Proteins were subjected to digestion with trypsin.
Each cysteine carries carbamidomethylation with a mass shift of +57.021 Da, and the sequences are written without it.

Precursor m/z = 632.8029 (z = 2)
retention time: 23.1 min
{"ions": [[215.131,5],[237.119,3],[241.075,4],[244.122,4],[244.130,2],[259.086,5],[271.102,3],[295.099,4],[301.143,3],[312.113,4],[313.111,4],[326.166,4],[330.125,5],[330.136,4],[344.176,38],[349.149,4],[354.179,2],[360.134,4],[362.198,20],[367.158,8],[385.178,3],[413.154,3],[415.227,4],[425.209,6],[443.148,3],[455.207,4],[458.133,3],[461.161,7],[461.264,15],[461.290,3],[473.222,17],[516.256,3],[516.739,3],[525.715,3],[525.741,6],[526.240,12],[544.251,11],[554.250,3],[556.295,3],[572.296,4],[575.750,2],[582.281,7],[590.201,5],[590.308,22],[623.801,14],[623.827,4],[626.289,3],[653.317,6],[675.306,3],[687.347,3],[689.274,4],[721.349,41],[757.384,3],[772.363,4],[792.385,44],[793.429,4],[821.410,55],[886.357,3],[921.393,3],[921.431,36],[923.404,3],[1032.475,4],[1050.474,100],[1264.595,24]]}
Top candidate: TIEEAMEVTNK
Confidence: confident
Modified residues: none | Chemical formula: C52H89N13O21S | Theoretical neutral mass: 1263.6017 Da | Precursor mass error: -8.2 ppm | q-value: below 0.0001 | Measured neutral mass: 1263.591 Da | Stretches of unproven order: T9-K11
Peak assignments:
y3: 362.198
y4: 461.264
y5: 590.308
y6: 721.349
y7: 792.385
y8: 921.431
y9: 1050.474
y9++: 525.741
y10++: 582.281
b3: 344.176
b4: 473.222
b5: 544.251
b6: 675.306
y2-NH3: 244.130
y5-H2O: 572.296
y9-H2O: 1032.475
y9-H2O++: 516.739
b3-H2O: 326.166
b4-H2O: 455.207
b5-H2O: 526.240
precursor-H2O++: 623.801
precursor: 1264.595
internal EEA: 330.125
Probable co-eluting peptide: GNGTIPAVYSER [z=2] - b4 330.136, y4 554.250, y5 653.317, y7 821.410